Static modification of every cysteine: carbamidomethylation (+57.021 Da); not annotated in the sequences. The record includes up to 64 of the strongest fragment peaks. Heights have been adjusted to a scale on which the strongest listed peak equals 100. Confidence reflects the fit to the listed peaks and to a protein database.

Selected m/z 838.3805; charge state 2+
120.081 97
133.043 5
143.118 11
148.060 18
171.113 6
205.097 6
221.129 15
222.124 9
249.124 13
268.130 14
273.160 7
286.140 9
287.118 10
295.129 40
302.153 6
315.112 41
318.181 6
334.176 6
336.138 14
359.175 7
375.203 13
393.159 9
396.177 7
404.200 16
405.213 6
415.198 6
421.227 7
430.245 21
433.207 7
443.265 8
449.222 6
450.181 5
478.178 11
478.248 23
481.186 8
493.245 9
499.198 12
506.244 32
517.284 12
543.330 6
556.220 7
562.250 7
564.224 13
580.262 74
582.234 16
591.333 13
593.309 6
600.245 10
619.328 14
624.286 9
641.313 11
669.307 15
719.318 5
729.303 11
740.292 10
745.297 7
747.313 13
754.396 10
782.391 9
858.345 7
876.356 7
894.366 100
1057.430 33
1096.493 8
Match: GIFGMIYPGCPSTFE
Assignment confidence: confident, 99%
Calculated monoisotopic mass: 1674.7422 Da
Mass error: +2.5 ppm
From protein: Glycinin G1 (GY1, P04776)
Position in protein: 98-112
Organism: Glycine max
Stretches of unproven order: G1-I2, P8-G9, P11-S12
Assigned peaks: y8 894.366 | imm. F 120.081 | y5 580.262 | int(PGC) 315.112 | y2 295.129 | y9 1057.430 | b5 506.244 | a5 478.248 | y1 148.060 | int(TF-CO) 221.129 | int(PST-H2O) 268.130 | int(FGM) 336.138 | b6 619.328 | a6 591.333 | int(TF) 249.124 | b4 375.203 | int(PGCPS) 499.198 | a2 143.118 | int(YPGC) 478.178 | int(PGCPST) 600.245 | y6 740.292 | a7 754.396 | int(PST) 286.140 | b7 782.391 | b10 1096.493 | int(PSTF) 433.207 | y5-H2O 562.250 | y8-H2O 876.356 | y3 396.177 | b2 171.113 | int(IFGM) 449.222 | int(GMI) 302.153 | b3 318.181 | int(FG) 205.097 | imm. C(cam) 133.043

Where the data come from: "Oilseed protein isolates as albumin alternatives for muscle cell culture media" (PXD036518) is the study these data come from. Sample conditions: organism: Glycine max; material: soybean protein isolate; extract: alkaline extraction, acid precipitation, soluble at pH 7.2, ultrafiltration 3 kDa. Cleavage enzyme: trypsin. MS instrument: Orbitrap Exploris 480 | fragmentation: HCD.